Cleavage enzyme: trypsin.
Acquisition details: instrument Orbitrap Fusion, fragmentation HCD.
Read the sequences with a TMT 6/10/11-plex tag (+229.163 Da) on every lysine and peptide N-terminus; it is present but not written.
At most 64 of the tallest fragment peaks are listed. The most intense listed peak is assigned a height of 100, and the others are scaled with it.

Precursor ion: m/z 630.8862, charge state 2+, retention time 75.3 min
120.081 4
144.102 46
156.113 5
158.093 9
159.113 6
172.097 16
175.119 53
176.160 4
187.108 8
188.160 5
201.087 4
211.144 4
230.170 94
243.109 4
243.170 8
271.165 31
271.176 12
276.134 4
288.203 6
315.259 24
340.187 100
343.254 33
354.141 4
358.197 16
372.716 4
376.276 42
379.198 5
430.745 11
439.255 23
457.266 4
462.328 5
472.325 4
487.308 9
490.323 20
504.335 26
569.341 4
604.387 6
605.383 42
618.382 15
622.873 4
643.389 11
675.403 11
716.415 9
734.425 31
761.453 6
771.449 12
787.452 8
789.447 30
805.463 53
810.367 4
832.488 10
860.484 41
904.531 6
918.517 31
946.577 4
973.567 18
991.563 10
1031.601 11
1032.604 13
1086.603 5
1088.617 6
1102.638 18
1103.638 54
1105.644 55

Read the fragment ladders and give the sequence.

At charge 2+, a precursor m/z of 630.8862 gives a neutral mass of 1259.758 Da.

y series from the C-terminal end, starting value H2O + H+ (19.018):
y1 175.119: +156.101 = R
y2 288.203: +113.084 = L/I
y4 472.325: +184.122 = possibly A + L/I (order not shown)
y6 643.389: +171.064 = possibly G + N (order not shown)
y7 771.449: +128.060 = Q
y8 918.517: +147.068 = F
Subtract the last y ion from the whole peptide (MH+): 342.25 = L/I with the terminal +229.16

Here is the b series, read from the N-terminus and starting from a proton (1.007):
b1 343.254: +342.247 = L/I with the terminal +229.16
b2 490.323: +147.069 = F
b3 618.382: +128.059 = Q
b4 675.403: +57.021 = G
b5 789.447: +114.044 = N
b6 860.484: +71.037 = A
b7 973.567: +113.083 = L/I
From the last b ion up to MH+ less water: 269.19 = possibly L/I + R (order not shown)

Matched to LFQGNALLR, 1259.755 Da calc. The mass differences alone cannot distinguish L from I.

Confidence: 0.99
Assignments: [(120.081, "imm. F"), (158.093, "y1-NH3"), (175.119, "y1"), (230.170, "cleaved tag"), (243.109, "internal GNA"), (271.176, "y2-NH3"), (288.203, "y2"), (315.259, "a1"), (343.254, "b1"), (462.328, "a2"), (472.325, "y4"), (490.323, "b2"), (569.341, "y5-NH3"), (618.382, "b3"), (643.389, "y6"), (675.403, "b4"), (761.453, "a5"), (771.449, "y7"), (789.447, "b5"), (832.488, "a6"), (860.484, "b6"), (918.517, "y8"), (973.567, "b7")]